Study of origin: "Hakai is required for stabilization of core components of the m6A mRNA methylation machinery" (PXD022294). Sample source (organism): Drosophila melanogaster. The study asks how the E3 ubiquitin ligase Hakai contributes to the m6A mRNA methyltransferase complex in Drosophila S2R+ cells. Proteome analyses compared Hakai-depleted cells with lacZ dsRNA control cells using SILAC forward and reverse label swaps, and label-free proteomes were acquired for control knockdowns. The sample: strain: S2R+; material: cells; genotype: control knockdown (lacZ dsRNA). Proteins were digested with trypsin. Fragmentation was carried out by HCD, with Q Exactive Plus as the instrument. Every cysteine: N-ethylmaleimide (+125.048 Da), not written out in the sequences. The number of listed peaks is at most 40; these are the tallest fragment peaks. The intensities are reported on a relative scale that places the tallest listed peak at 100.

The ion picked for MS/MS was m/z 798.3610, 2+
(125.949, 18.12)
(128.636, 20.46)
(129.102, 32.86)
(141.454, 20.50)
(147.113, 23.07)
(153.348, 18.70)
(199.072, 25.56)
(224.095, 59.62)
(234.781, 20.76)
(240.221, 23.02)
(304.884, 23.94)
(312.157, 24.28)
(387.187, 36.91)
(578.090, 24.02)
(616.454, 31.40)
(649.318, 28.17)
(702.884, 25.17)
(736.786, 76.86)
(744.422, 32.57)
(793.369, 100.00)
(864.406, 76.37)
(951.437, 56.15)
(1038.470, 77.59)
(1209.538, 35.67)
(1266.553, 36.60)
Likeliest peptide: ESLGGNSSAGSSTDQAK - 0.99
Modified residues: none; Formula: C61H102N20O30; Monoisotopic mass: 1594.7071 Da; Error: +0.2 ppm; Explained intensity: 58%; Cleavages seen: 8 of 16; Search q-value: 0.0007; Organism: Drosophila melanogaster; Order not fixed by the main ion series: E1-L3, G5-N6, G10-S11, S12-A16
Peaks accounted for: 147.113 -> y1, 649.318 -> y6, 793.369 -> y8, 864.406 -> y9, 951.437 -> y10, 1038.470 -> y11, 1209.538 -> y13, 1266.553 -> y14, 387.187 -> b4, 129.102 -> y1-H2O, 199.072 -> b2-H2O, 312.157 -> b3-H2O